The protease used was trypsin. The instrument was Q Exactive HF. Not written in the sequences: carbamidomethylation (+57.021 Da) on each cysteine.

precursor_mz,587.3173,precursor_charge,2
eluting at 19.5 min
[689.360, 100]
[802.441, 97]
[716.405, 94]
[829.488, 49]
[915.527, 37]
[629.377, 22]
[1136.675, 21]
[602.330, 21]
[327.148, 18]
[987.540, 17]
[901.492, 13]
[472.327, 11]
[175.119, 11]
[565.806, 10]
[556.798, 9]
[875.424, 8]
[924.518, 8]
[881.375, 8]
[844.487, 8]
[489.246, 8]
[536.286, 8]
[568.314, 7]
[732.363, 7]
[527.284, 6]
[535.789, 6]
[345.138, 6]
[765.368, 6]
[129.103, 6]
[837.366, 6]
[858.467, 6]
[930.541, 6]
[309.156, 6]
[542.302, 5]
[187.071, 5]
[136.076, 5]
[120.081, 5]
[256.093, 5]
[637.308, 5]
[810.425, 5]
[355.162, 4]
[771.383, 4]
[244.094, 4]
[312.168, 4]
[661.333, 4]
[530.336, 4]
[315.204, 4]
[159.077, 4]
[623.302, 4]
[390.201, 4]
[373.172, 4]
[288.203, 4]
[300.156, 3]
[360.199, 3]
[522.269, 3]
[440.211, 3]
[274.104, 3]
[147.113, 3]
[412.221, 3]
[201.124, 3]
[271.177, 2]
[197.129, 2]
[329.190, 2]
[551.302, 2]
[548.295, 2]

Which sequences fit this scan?
1) DAGTISGLNVAR (confidence 99%)

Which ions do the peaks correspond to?
159.08 is a2; 175.12 is y1; 187.07 is b2; 244.09 is b3; 345.14 is b4; 440.21 is b5-H2O; 629.38 is y6; 716.41 is y7; 829.49 is y8; 930.54 is y9; 987.54 is y10

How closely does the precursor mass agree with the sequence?
Computed m/z 587.3148, giving +4.3 ppm error.

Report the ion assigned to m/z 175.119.
What appears at m/z 175.119 is y1, namely the last residue (R), charge 1+.